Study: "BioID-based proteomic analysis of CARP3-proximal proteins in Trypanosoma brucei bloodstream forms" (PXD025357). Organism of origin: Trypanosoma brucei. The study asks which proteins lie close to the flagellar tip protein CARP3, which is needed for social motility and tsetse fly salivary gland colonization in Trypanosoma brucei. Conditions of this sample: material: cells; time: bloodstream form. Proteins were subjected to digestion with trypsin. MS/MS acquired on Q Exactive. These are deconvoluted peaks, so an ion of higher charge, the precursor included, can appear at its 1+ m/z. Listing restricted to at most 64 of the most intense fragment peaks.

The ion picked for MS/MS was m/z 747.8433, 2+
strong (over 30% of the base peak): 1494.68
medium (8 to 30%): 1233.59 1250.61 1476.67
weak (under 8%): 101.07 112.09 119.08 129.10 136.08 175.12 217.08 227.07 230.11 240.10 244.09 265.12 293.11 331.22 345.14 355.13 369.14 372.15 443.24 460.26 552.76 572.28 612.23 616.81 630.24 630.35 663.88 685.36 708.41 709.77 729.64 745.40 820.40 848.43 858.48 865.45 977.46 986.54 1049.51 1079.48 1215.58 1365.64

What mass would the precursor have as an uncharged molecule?
The expression (m/z − 1.00728) × 2 evaluates to 1493.672 Da.

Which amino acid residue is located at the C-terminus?
R = arginine.

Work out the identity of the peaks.
101.07 (imm(Q)) | 112.09 (imm(R-NH3)) | 136.08 (imm(Y)) | 175.12 (y(1)) | 217.08 (a(2)) | 227.07 (b(2)-H2O) | 331.22 (y(2)) | 345.14 (a(3)) | 355.13 (b(3)-H2O) | 372.15 (int(DQQ)) | 443.24 (y(3)-NH3) | 460.26 (y(3)) | 572.28 (y(4)-NH3) | 612.23 (b(5)-H2O) | 616.81 (y(9)-H2O^2) | 630.24 (b(5)) | 685.36 (y(5)-NH3) | 848.43 (y(6)-NH3) | 865.45 (y(6)) | 977.46 (y(7)-NH3) | 1233.59 (y(9)-NH3) | 1250.61 (y(9)) | 1365.64 (y(10)) | 1494.68 (precursor)

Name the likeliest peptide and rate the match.
1. EDQQEYLEERR (confidence 99%)

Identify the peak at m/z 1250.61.
The peak at m/z 1250.61 is assigned to y(9), which represents the last 9 residues (QQEYLEERR), charge 1+.